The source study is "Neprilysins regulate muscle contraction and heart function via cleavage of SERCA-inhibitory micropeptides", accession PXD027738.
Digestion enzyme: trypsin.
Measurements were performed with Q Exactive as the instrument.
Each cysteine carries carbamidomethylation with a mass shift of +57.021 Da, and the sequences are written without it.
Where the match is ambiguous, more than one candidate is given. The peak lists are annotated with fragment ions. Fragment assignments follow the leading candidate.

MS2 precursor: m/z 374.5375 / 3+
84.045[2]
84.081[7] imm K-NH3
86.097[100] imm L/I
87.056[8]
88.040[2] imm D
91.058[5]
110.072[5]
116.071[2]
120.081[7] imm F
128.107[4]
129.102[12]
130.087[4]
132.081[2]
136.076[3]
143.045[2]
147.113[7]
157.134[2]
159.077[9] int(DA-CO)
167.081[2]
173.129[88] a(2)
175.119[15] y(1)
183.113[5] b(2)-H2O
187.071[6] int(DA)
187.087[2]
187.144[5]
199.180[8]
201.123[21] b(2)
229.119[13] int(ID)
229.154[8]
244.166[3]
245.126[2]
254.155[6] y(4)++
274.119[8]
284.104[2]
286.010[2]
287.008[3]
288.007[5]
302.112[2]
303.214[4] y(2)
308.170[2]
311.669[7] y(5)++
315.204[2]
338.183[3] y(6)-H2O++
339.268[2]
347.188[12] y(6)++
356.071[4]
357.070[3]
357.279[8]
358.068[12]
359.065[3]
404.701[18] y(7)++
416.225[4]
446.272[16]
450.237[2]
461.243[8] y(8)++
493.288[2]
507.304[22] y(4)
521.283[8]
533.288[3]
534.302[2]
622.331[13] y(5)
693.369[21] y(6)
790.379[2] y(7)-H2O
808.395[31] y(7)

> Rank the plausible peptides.
  SLIDADGFKR [secure]

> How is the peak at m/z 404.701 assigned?
m/z 404.701 is identified as y(7)++, representing the last 7 residues (DADGFKR), charge 2+.

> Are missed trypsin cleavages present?
It contains 1, located after K9.

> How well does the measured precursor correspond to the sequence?
The calculated value is m/z 374.5365, and the resulting error is +2.7 ppm.

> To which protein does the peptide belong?
Ccp84Ae (Ccp84Ae, O97062), residues 82 to 91.